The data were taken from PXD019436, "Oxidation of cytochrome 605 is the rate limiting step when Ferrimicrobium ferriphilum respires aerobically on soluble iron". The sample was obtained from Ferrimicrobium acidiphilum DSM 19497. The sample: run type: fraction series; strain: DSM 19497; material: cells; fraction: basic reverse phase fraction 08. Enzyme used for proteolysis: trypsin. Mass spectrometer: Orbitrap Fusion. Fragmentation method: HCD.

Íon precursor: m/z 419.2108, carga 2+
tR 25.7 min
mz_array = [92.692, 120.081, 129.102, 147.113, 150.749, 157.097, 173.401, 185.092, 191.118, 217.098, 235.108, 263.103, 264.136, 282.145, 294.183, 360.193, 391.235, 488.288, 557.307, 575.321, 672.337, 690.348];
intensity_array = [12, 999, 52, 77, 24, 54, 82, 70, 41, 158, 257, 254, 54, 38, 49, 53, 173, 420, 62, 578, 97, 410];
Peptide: FDSPPFK [confident]
Mods: none
Mass error: +0.2 ppm
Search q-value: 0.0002
Taxon: Ferrimicrobium acidiphilum
Neutral mass: 836.407 Da
Assigned peaks:
| m/z | ion |
|---|---|
| 120.081 | immonium F |
| 129.102 | y1-H2O |
| 147.113 | y1 |
| 157.097 | internal SP-CO |
| 185.092 | internal SP |
| 235.108 | a2 |
| 263.103 | b2 |
| 264.136 | internal SPP-H2O |
| 282.145 | internal SPP |
| 294.183 | y2 |
| 391.235 | y3 |
| 488.288 | y4 |
| 557.307 | y5-H2O |
| 575.321 | y5 |
| 672.337 | y6-H2O |
| 690.348 | y6 |